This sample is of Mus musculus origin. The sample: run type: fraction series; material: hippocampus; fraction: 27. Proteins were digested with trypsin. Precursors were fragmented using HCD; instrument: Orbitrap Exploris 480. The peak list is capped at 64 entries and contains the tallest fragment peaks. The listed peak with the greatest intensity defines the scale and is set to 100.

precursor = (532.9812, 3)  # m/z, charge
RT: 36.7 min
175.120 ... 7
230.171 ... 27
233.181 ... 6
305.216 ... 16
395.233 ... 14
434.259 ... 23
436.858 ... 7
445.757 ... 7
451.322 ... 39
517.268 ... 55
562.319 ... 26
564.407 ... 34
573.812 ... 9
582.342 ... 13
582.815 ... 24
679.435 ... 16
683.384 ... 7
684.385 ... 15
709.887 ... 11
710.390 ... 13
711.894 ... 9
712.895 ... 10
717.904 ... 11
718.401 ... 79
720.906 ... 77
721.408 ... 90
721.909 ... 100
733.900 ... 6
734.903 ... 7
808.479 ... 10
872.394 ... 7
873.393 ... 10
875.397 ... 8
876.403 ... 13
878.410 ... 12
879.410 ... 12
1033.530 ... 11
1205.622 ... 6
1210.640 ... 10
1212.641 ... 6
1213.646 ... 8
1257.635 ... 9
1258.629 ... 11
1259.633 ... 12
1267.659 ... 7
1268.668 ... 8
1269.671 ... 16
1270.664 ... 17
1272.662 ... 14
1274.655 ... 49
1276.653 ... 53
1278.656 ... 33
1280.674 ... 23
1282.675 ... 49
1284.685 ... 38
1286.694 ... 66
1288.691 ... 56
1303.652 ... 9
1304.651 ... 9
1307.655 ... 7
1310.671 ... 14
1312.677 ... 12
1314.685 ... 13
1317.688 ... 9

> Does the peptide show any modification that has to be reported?
Yes. To report: a TMTpro tag on the N-terminus and a TMTpro tag on K8.

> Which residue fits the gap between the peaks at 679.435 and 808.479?
Peak-to-peak difference 129.044; matches glutamate (E), residue mass 129.043.

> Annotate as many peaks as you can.
ion	m/z
y1 +K[TMTpro]	451.322
y2 +L	564.407
y3 +D	679.435
y4 +E	808.479
y7++ +QAR	582.342
b1 +[TMTpro]-E	434.259
b2 +Q	562.319
b4++ +AR	395.233
b6 +ED	1033.530
b6++	517.268
b7++ +L	573.812
cleaved tag	305.216

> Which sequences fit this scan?
[TMTpro]-EQAREDLK[TMTpro] (prob. 0.99)

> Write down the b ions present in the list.
b1, b2, b4, b6 and b7.

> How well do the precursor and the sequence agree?
The theoretical value, m/z 532.9782, yields a relative error of +5.6 ppm.

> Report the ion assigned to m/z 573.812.
m/z 573.812 is identified as b7++, representing the first 7 residues (EQAREDL), charge 2+.

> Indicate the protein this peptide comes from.
Kinesin heavy chain isoform 5C (Kif5c, P28738), residues 777 to 784; it is shared, with other genes numbering 2.